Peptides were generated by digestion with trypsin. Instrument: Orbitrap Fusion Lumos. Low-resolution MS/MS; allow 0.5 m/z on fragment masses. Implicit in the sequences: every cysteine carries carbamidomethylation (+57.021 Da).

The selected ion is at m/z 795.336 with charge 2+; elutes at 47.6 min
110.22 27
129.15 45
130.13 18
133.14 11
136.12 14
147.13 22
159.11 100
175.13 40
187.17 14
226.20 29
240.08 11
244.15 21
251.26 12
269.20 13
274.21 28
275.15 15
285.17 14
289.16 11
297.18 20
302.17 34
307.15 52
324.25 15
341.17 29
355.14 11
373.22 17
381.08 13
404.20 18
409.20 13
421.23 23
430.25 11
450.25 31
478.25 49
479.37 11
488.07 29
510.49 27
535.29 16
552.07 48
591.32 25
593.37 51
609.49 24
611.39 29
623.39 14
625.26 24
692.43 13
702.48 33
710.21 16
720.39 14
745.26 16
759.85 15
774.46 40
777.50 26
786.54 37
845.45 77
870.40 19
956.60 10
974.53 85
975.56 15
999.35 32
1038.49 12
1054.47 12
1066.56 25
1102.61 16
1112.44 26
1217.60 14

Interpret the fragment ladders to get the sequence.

The uncharged mass of the precursor at m/z 795.336 (2+) is 1588.657 Da.

y-ion ladder, read starting at the C-terminus, from H2O plus a proton (19.018):
y1 147.13: +128.11 = K/Q
y2 307.15: +160.02 = C(+57.02)
y3 421.23: +114.08 = N
y4 552.07: +130.84 = M
y5 623.39: +71.32 = A
y6 710.21: +86.82 = S
y7 870.40: +160.19 = C(+57.02)
y8 999.35: +128.95 = E
y9 1112.44: +113.09 = L/I
Final y -> MH+: 477.22 = a gap, left open

From the N-terminus, the b series, with one proton (1.007) as its origin:
b 341.17: +340.16 = a gap, left open
b 478.25: +137.08 = H
b 591.32: +113.07 = L/I
b 720.39: +129.07 = E
b 1038.49: +318.10 = a gap, left open

So far the sequence reads [gap 340.16]HLECSAMNC(K/Q), with masses in place of the unread parts. Leu and Ile weigh the same, so both are written L.

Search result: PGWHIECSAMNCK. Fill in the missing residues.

PGW accounts for the 340.16 gap (calc. 340.154).
Calculated mass 1588.658 Da; observed 1588.657 Da.

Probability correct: 0.99
Matched peaks: 147.13: y1 | 307.15: y2 | 421.23: y3 | 552.07: y4 | 623.39: y5 | 710.21: y6 | 870.40: y7 | 999.35: y8 | 1112.44: y9 | 625.26: y10(2+) | 341.17: b3 | 478.25: b4 | 591.32: b5 | 720.39: b6 | 1038.49: b9 | 129.15: y1-18 | 289.16: y2-18 | 404.20: y3-17 | 450.25: a4 | 786.54: p-18(2+) | 110.22: imm H | 159.11: imm W | 479.37: b4 isotope